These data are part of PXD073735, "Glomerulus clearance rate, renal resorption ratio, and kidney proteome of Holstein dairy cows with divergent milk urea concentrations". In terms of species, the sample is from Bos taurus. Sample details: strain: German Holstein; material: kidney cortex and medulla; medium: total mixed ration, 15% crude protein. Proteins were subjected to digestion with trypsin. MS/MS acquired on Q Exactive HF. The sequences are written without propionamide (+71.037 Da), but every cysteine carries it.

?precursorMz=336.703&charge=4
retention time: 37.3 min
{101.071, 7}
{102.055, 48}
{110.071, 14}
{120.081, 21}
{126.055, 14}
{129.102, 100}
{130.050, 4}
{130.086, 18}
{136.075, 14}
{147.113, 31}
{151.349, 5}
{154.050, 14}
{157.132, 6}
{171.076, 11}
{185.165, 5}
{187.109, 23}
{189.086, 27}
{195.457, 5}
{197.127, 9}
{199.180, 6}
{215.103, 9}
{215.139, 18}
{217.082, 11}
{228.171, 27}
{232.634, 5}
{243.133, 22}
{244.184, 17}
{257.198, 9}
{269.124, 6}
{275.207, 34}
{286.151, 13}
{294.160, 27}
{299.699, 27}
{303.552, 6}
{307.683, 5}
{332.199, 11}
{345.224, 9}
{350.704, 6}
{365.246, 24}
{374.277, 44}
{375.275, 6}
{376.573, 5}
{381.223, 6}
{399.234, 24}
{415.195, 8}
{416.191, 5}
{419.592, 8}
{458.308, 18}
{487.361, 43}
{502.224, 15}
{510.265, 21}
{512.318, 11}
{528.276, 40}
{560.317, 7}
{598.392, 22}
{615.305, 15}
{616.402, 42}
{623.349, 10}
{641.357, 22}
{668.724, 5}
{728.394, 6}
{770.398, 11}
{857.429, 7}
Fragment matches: 147.113 [y1 +K], 275.207 [y2 +K], 374.277 [y3 +V], 487.361 [y4 +I], 244.184 [y4^2+], 616.402 [y5 +E], 365.246 [y6^2+ +L], 376.573 [y9^3+ +REL], 419.592 [y10^3+ +E], 217.082 [b2 +SE], 502.224 [b4 +RE], 615.305 [b5 +L], 728.394 [b6 +L], 857.429 [b7 +E], 129.102 [y1-18], 130.086 [y1-17], 257.198 [y2-18], 598.392 [y5-18], 299.699 [y5-18^2+], 189.086 [a2], 332.199 [parent-18^4+], 381.223 [int REL-18], 399.234 [int REL], 415.195 [int ERE], 512.318 [int RELL], 528.276 [int EREL], 102.055 [immonium E]
Proposed sequence: SERELLEIVKK, confident, 99%
Mods: none
Chemical formula: C59H106N16O19
Monoisotopic mass: 1342.7820 Da
Share of listed intensity explained: 61%
Cleavages seen: 9 of 10
Species: Bos taurus
Observed mass: 1342.783 Da